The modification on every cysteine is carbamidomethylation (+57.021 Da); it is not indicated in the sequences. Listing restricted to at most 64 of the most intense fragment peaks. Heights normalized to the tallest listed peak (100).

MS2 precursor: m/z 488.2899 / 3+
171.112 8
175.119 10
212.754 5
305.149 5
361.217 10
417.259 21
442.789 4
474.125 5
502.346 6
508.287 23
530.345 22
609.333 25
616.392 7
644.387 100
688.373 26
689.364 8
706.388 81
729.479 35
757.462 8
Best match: RFILNLPTFSVR 99%
Modifications: none
Molecular formula: C69H111N19O16
Error: +1.5 ppm
Cleavages seen: 8 of 11
Protein match: Proteasome subunit beta type-2 (PSMB2, P49721)
Organism: Homo sapiens
Order taken from the database: R1-I3, S10-V11
What each peak is:
m/z 175.119: y1
m/z 361.217: y3
m/z 417.259: b3
m/z 502.346: a4
m/z 508.287: y4
m/z 530.345: b4
m/z 609.333: y5
m/z 616.392: a5
m/z 644.387: b5
m/z 688.373: y6-H2O
m/z 689.364: y6-NH3
m/z 706.388: y6
m/z 729.479: a6
m/z 757.462: b6

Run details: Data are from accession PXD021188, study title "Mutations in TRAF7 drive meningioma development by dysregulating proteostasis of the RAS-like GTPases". The sample originates from Homo sapiens. Peptides were generated by digestion with trypsin. Acquisition was done on Q Exactive HF.